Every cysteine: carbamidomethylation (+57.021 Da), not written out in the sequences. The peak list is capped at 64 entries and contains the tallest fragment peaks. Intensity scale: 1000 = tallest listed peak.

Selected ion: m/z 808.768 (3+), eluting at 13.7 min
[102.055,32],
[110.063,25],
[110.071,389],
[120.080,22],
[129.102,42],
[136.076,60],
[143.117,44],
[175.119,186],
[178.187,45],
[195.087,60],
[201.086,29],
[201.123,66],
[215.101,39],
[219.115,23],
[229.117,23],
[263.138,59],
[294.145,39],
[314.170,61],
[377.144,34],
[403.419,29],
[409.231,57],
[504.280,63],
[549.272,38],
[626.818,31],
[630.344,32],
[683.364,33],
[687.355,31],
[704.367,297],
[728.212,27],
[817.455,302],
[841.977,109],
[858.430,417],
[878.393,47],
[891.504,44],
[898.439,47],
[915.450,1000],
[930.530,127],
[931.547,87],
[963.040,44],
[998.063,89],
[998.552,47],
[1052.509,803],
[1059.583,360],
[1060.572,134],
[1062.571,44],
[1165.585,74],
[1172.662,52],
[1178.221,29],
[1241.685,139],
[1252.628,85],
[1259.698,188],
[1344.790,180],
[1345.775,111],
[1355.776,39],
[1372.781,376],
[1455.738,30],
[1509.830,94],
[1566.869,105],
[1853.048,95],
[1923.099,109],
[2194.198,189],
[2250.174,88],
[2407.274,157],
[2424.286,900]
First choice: RVLGYDLLELSLHGPQETLDR, probability 99%
Molecular formula: C107H174N30O34 | Monoisotopic mass: 2423.2809 Da | Bond coverage: 11 of 20 | Observed mass: 2423.282 Da | Order not shown by the fragments: R1-D6, P15-E17, T18-D20
Assignments: 915.45 is y8, 2424.29 is prec, 1052.51 is y9, 858.43 is y7, 110.07 is imm(H), 1372.78 is b12, 1059.58 is b9, 817.46 is b7, 704.37 is b6, 1259.70 is b11, 175.12 is y1, 1344.79 is a12, 1241.69 is b11-H2O, 930.53 is b8, 1566.87 is b14, 1509.83 is b13, 2250.17 is b20, 1252.63 is y11, 1165.59 is y10, 201.12 is internal LS, 504.28 is y4, 136.08 is imm(Y), 195.09 is internal HG, 409.23 is b7²⁺, 1172.66 is b10, 683.36 is y12²⁺, 630.34 is b11²⁺, 102.06 is imm(E), 626.82 is y11²⁺, 229.12 is internal DL, 120.08 is b2-NH3²⁺

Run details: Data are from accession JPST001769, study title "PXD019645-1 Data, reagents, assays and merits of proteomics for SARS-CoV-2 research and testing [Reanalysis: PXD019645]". For digestion, trypsin was used. Analysis was carried out on Orbitrap Fusion Lumos.